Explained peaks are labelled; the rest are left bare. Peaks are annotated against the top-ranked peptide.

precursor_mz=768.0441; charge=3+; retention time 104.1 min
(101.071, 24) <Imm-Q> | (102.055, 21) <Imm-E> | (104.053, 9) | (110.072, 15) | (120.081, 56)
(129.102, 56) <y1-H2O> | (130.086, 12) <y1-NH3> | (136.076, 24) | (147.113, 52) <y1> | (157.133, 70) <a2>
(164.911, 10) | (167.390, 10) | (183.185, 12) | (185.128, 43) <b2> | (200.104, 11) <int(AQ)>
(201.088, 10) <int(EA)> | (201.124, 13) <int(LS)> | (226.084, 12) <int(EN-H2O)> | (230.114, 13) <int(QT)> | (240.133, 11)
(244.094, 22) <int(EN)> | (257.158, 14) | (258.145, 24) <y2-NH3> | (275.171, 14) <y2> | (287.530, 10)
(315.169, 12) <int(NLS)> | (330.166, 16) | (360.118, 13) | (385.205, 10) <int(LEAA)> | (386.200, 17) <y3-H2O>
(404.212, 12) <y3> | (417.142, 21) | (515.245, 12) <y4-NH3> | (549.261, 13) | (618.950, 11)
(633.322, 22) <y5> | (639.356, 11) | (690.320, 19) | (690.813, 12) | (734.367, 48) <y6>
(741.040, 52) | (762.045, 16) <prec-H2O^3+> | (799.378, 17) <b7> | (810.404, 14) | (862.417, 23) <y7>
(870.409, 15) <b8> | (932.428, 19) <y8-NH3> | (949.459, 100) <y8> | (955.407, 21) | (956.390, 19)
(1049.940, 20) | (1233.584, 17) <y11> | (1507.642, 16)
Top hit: ALENELEAAQGNLSQTTQEQK, probability 0.99
Modified residues: none
Calculated mass: 2301.1084 Da
Precursor mass error: +0.9 ppm
Protein match: Cingulin-like protein 1 (CGNL1, Q0VF96)
Position in protein: 896-916
Protein's organism: Homo sapiens
Precursor neutral mass: 2301.110 Da

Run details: The analysed material came from Homo sapiens. The sample: method: Q Exactive, LC-MS/MS. The protein sample was treated with trypsin for digestion. Fragmentation by HCD.